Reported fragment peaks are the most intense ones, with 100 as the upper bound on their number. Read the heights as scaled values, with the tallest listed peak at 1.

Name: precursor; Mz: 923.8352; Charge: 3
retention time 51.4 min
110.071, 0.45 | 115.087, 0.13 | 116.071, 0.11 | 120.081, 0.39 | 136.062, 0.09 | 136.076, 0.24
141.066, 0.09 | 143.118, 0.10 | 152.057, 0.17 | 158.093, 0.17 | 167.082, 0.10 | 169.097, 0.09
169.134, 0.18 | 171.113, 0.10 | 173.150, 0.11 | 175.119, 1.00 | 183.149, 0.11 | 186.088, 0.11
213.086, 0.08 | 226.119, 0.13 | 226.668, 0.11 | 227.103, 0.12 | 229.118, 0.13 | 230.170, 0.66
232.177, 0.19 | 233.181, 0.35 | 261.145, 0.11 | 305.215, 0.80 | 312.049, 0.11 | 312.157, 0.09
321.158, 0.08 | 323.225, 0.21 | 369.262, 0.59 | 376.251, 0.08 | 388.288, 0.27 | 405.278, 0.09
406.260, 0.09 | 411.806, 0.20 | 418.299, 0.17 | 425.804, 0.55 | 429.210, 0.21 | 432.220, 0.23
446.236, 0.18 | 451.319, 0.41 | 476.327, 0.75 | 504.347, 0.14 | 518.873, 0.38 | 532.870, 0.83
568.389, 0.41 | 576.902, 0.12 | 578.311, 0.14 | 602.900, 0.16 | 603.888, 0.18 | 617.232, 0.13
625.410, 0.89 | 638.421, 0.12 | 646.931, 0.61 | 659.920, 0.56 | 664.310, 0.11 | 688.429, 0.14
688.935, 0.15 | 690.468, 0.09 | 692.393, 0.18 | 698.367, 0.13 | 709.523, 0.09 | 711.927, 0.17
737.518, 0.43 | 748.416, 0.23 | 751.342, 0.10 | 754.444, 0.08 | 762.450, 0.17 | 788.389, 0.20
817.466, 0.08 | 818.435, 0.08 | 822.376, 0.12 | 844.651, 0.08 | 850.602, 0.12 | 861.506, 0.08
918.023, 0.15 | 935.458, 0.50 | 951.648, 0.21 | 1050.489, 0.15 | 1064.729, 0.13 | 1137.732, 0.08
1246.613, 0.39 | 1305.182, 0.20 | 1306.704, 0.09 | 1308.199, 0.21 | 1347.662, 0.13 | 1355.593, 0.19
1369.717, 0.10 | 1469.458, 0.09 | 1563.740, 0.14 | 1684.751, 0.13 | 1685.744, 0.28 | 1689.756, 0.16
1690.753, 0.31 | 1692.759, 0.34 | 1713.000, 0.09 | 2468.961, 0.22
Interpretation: [TMTpro]-GGLK[TMTpro]IESETPVDLASSMPSSR
Estimated confidence: 0.99
Mods: a TMTpro tag on the N-terminus and a TMTpro tag on K4
Elemental formula: C106[13C]14H203N27[15N]4O40S
Theoretical neutral mass: 2768.4875 Da
Error: -1.4 ppm
Explained intensity: 21%
Bond coverage: 10 of 20
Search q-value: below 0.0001
Neutral mass: 2768.484 Da
Ion assignments:
y1 175.119
whole tag 305.215
y9 935.458
y12 1246.613
y4-NH3 429.210
b6 2+ 603.888
y4 446.236
b9 2+ 762.450
b8 2+ 711.927
y1-NH3 158.093
b12 2+ 918.023
y10 1050.489
a3 504.347
y15 1563.740
y13 1347.662
y8 822.376
y6 664.310
y7 751.342

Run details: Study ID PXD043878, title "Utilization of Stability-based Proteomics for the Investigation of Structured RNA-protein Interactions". The sample was taken from Homo sapiens. Sample details: strain: LNCaP; material: nuclear lysate. Cleavage enzyme: trypsin. Instrument: Orbitrap Exploris 480 (fragmentation by HCD).